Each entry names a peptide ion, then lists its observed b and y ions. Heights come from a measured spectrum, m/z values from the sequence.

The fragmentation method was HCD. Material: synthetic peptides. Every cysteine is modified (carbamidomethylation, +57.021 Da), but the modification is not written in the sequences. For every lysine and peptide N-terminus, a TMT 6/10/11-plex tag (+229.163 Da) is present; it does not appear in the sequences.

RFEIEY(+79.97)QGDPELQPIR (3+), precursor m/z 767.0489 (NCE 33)
175.119,13 [y1+]
193.639,1 [b1++]
331.695,20 [b3++]
385.256,18 [y3+]
388.237,7 [b4++]
426.751,14 [y7++]
452.758,26 [b5++]
484.264,1 [y8++]
513.314,7 [y4+]
574.273,18 [b6++]
626.398,13 [y5+]
638.302,16 [b7++]
662.382,4 [b3+]
666.813,11 [b8++]
724.326,100 [b9++]
755.441,5 [y6+]
775.466,3 [b4+]
837.374,9 [b11++]
852.494,71 [y7+]
893.916,3 [b12++]
904.509,5 [b5+]
957.945,4 [b13++]
967.521,3 [y8+]
1024.542,8 [y9+]
1063.014,2 [b15++]
1147.539,2 [b6+]
1152.601,3 [y10+]
1395.630,2 [y11+]
1447.646,5 [b9+]

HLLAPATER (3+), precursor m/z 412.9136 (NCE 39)
175.119,21 [y1+]
184.118,6 [b1++]
240.660,7 [b2++]
287.153,17 [y5++]
297.202,2 [b3++]
304.162,2 [y2+]
367.229,100 [b1+]
405.209,15 [y3+]
476.246,32 [y4+]
480.313,67 [b2+]
573.299,42 [y5+]
593.397,12 [b3+]
644.336,11 [y6+]
664.434,3 [b4+]
757.420,2 [y7+]

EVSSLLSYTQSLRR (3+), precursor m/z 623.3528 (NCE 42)
166.114,1 [y2++]
175.119,77 [y1+]
222.656,3 [y3++]
266.172,3 [y4++]
330.201,4 [y5++]
331.220,16 [y2+]
359.213,37 [b1+]
380.725,7 [y6++]
444.304,2 [y3+]
458.281,23 [b2+]
462.257,6 [y7++]
505.773,7 [y8++]
531.336,6 [y4+]
545.313,28 [b3+]
562.315,5 [y9++]
618.857,2 [y10++]
632.345,100 [b4+]
659.395,5 [y5+]
662.373,3 [y11++]
705.889,5 [y12++]
745.429,57 [b5+]
755.423,7 [y13++]
760.442,6 [y6+]
847.470,6 [b13++]
858.513,16 [b6+]
923.506,3 [y7+]
945.545,9 [b7+]
1010.538,5 [y8+]
1108.609,2 [b8+]
1123.622,2 [y9+]
1236.706,1 [y10+]